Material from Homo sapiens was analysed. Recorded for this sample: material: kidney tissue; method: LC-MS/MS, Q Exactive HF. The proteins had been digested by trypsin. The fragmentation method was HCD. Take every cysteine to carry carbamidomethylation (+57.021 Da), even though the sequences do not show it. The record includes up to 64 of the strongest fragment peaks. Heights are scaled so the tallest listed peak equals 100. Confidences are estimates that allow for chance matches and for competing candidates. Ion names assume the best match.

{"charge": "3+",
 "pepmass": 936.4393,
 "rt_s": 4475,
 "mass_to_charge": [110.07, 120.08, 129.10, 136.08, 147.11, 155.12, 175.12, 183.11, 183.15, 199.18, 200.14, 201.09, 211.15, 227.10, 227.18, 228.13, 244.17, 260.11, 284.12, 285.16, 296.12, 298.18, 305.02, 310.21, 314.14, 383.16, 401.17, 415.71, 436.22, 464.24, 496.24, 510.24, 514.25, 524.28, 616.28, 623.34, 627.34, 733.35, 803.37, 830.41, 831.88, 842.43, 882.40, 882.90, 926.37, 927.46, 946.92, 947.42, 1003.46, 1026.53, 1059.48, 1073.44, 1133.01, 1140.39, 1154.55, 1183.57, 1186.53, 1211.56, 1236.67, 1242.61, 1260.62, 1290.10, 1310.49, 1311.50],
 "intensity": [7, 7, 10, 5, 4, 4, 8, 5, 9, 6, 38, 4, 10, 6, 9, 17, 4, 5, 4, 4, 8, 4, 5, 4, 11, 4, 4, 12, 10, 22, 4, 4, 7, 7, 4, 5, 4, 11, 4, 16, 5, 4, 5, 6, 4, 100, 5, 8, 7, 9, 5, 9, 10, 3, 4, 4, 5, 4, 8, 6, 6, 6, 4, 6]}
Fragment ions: 147.11 [y1] | 436.22 [y4] | 926.37 [y9] | 1073.44 [y10] | 1186.53 [y11] | 803.37 [y15(2+)] | 831.88 [y16(2+)] | 882.40 [y17(2+)] | 946.92 [y18(2+)] | 1003.46 [y19(2+)] | 1133.01 [y21(2+)] | 1290.10 [y25(2+)] | 228.13 [b2] | 285.16 [b3] | 129.10 [y1-18] | 1183.57 [b12-18] | 200.14 [a2] | 110.07 [immonium H] | 120.08 [immonium F] | 882.90 [y17(2+) M+1] | 947.42 [y18(2+) M+1]
Possible sequences:
1. NIGTGVMQIETGPANHIFSCGADGTMK at M+1: fairly high
Chemical formula: C117H188N34O40S3
Monoisotopic mass: 2805.2884 Da
Explained intensity: 32%
Bonds covered: 13 of 26
Protein: DmX-like protein 1 (DMXL1, Q9Y485)
Taxon: Homo sapiens
Neutral mass: 2806.296 Da (M+1 peak)
Order taken from the database: N1-I2, T4-V6, M7-Q8, P13-H16, S19-D23, G24-M26